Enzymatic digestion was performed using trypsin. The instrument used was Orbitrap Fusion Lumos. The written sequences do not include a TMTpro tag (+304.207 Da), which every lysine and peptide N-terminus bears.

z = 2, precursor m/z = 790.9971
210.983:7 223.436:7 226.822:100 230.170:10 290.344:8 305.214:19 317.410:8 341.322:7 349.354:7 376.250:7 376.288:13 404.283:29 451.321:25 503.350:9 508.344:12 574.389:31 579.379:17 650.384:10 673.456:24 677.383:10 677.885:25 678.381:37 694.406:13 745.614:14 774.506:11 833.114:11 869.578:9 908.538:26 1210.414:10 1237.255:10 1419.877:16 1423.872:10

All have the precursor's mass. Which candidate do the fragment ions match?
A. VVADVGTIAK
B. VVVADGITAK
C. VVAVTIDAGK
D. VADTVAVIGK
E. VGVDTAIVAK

It's C: VVAVTIDAGK.

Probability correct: 0.99
What each peak is:
451.32 → y1
508.34 → y2
579.38 → y3
694.41 → y4
908.54 → y6
404.28 → b1
503.35 → b2
574.39 → b3
673.46 → b4
774.51 → b5
677.38 → y4-NH3
869.58 → b6-H2O
376.29 → a1
305.21 → whole tag